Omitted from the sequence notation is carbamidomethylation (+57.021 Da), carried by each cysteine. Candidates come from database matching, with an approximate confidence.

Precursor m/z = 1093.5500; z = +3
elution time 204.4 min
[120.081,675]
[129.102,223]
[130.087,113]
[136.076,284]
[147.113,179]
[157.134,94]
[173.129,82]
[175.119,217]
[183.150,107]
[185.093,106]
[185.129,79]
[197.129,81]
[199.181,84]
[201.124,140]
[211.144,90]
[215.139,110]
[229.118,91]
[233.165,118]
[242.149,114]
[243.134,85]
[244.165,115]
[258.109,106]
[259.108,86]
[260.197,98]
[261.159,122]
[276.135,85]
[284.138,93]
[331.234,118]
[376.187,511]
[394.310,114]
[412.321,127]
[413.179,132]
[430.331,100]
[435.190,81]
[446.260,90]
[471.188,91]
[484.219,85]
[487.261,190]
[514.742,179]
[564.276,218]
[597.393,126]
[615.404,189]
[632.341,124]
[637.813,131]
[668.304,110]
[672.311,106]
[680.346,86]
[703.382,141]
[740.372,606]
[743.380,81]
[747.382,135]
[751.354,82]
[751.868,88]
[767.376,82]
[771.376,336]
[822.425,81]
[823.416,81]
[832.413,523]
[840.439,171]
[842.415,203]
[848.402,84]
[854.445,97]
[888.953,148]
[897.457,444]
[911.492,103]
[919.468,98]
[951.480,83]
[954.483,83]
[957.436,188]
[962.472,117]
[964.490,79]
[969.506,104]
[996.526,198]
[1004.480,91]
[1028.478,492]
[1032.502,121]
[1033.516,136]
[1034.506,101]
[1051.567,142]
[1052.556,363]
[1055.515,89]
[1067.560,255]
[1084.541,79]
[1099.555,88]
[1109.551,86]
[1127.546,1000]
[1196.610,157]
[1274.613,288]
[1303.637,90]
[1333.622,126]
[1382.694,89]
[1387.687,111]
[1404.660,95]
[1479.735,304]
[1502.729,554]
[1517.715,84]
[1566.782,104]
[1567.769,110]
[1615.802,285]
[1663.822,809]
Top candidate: SGFGVSHVADAVFLDIPSPWEAVGHAWDALK [strong, 90%]
Modified residues: none | Molecular formula: C153H220N38O43 | Share of listed intensity explained: 71% | Bond coverage: 25 of 30 | Protein: tRNA (adenine(58)-N(1))-methyltransferase catalytic subunit TRMT61A (TRMT61A, Q96FX7) | Protein positions: 167-197 | Species: Homo sapiens
Ions assigned: [(120.081, "imm(F)"), (129.102, "y1-H2O"), (130.087, "y1-NH3"), (147.113, "y1"), (157.134, "int. AL-CO"), (183.150, "int. IP-CO"), (185.093, "int. PS"), (185.129, "int. AL"), (201.124, "int. LD-CO"), (211.144, "int. IP"), (229.118, "int. LD"), (233.165, "int. FL-CO"), (258.109, "int. ADA"), (260.197, "y2"), (261.159, "int. FL"), (284.138, "int. PW"), (331.234, "y3"), (376.187, "int. FLD"), (413.179, "int. PWE"), (446.260, "y4"), (484.219, "int. PWEA"), (514.742, "b11^2"), (564.276, "b12^2"), (632.341, "y5"), (637.813, "b13^2"), (668.304, "int. PSPWEA"), (672.311, "b7"), (703.382, "y6"), (740.372, "y13^2"), (743.380, "a8"), (751.868, "b15^2"), (771.376, "b8"), (822.425, "y7-H2O"), (823.416, "y7-NH3"), (832.413, "y15^2"), (840.439, "y7"), (842.415, "b9"), (888.953, "y16^2"), (897.457, "y8"), (957.436, "b10"), (996.526, "y9"), (1028.478, "b11"), (1067.560, "y10"), (1099.555, "a12"), (1109.551, "b12-H2O"), (1127.546, "b12"), (1196.610, "y11"), (1274.613, "b13"), (1382.694, "y12"), (1387.687, "b14"), (1479.735, "y13"), (1502.729, "b15"), (1566.782, "y14"), (1567.769, "y29^2"), (1615.802, "b16"), (1663.822, "y15")]

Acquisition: Species: Homo sapiens. The proteins were cleaved with trypsin. Fragmentation: HCD.